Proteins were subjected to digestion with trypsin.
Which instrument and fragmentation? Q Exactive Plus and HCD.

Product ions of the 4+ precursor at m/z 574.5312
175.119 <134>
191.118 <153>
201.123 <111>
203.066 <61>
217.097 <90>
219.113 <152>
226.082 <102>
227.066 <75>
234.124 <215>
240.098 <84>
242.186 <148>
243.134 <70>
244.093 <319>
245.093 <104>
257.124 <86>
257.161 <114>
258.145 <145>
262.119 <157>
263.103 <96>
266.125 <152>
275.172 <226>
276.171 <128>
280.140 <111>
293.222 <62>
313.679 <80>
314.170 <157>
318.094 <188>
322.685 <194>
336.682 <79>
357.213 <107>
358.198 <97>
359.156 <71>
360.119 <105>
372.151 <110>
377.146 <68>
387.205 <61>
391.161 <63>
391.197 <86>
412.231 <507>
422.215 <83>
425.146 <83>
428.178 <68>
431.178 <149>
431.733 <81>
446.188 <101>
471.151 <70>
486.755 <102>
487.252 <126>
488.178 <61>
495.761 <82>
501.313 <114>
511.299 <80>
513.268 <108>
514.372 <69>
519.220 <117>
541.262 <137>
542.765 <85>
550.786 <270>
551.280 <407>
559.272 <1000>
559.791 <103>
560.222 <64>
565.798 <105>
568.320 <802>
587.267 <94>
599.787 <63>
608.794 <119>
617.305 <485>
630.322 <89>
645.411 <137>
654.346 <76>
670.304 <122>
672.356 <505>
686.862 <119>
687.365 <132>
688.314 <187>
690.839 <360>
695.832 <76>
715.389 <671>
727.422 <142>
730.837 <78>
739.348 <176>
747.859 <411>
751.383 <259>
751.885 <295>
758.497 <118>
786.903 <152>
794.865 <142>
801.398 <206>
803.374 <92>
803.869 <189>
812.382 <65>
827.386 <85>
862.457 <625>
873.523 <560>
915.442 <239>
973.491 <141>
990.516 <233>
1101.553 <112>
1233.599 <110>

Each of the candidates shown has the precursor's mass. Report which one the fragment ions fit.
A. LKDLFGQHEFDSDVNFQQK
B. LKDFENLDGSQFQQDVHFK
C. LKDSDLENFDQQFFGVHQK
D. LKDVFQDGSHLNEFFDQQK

LKDSDLENFDQQFFGVHQK, choice C. Matches among the b and y ions: 3 for A, 3 for B, 24 for C and 4 for D.

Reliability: confident, 99%
Peak identities:
* 275.172 = y2
* 412.231 = y3
* 511.299 = y4
* 568.320 = y5
* 715.389 = y6
* 358.198 = y6^2
* 862.457 = y7
* 431.733 = y7^2
* 990.516 = y8
* 495.761 = y8^2
* 559.791 = y9^2
* 1233.599 = y10
* 617.305 = y10^2
* 690.839 = y11^2
* 747.859 = y12^2
* 812.382 = y13^2
* 242.186 = b2
* 357.213 = b3
* 559.272 = b5
* 280.140 = b5^2
* 672.356 = b6
* 336.682 = b6^2
* 801.398 = b7
* 915.442 = b8
* 257.161 = y2-H2O
* 258.145 = y2-NH3
* 973.491 = y8-NH3
* 487.252 = y8-NH3^2
* 1101.553 = y9-NH3
* 551.280 = y9-NH3^2
* 608.794 = y10-NH3^2
* 739.348 = y12-NH3^2
* 803.374 = y13-H2O^2
* 803.869 = y13-NH3^2
* 541.262 = b5-H2O
* 654.346 = b6-H2O
* 203.066 = internal DS
* 226.082 = internal EN-H2O
* 234.124 = internal NF-CO
* 243.134 = internal LE
* 244.093 = internal EN
* 257.124 = internal QQ
* 262.119 = internal NF
* 263.103 = internal FD
* 266.125 = internal HQ
* 318.094 = internal DSD
* 372.151 = internal DQQ
* 377.146 = internal NFD
* 391.161 = internal ENF
* 422.215 = internal GVHQ
* 431.178 = internal DSDL
* 446.188 = internal KDSD
* 519.220 = internal FDQQ